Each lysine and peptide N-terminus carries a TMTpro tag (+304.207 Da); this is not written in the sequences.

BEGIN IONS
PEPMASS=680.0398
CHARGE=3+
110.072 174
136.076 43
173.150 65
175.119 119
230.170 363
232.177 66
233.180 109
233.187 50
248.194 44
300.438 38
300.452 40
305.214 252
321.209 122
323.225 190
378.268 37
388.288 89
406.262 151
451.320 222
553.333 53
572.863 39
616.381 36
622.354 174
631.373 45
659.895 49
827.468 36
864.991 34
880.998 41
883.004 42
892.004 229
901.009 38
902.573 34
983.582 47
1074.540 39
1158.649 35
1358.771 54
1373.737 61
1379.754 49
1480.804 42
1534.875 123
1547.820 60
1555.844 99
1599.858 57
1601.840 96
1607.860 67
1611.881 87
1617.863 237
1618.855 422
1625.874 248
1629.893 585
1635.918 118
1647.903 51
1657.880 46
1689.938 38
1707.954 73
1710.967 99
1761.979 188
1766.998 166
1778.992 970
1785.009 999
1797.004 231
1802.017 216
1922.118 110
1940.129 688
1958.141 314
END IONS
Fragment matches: 451.320 [y1 +K] | 572.863 [y5++] | 616.381 [y6++ +S] | 659.895 [y7++ +S] | 406.262 [b1 +T] | 553.333 [b2 +F] | 1534.875 [y9-H3PO4] | 622.354 [b3-H3PO4] | 378.268 [a1] | 305.214 [whole tag]
Potential peptides:
1. TFS[Phospho]SSSSSKK 85%
PTMs: phosphorylation on S3
Molecular formula: C67[13C]21H148N15[15N]6O30P
Mass error: +0.5 ppm
Intensity explained: 12%
Bond coverage: 6 of 9
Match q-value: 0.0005
Protein match: Smoothelin (SMTN, P53814)
Protein positions: 708-717
Taxon: Homo sapiens

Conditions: Sample species: Homo sapiens. Sample details: material: left ventricular myocardium. The proteins underwent trypsin digestion. These spectra were measured on Q Exactive HF-X. The software merged each recognised isotope cluster into one peak at charge 1.